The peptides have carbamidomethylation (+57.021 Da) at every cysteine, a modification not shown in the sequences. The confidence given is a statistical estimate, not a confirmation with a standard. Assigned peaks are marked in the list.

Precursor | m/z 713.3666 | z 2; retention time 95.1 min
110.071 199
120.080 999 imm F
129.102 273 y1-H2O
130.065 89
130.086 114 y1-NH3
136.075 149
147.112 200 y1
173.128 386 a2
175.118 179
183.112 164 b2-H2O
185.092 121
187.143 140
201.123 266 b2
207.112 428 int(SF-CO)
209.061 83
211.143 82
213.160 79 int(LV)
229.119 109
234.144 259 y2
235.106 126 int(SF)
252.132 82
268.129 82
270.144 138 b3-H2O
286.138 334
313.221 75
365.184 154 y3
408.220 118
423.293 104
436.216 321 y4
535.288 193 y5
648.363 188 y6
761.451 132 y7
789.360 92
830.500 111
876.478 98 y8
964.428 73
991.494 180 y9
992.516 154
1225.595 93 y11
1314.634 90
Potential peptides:
1) ISSFDDLLVAMSK | 0.99
PTMs: none; Mass error: -2.4 ppm; Matched intensity: 66%; Backbone bonds with an ion: 10 of 12; Species: Nitrospira moscoviensis; Order not fixed by the main ion series: I1-S2, S3-F4

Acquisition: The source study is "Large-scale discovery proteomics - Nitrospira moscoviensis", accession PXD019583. Species of origin: Nitrospira moscoviensis. The sample: run type: fraction series; strain: M-1; genome: NZ_CP011801.1; material: cells; medium: NOB mineral salts medium with nitrite; setting: membrane bioreactor, steady state; extract: soluble protein fraction, high pH reversed-phase fractionated; fraction: high pH fraction 8. Digestion enzyme: trypsin. Spectra were acquired on Q Exactive.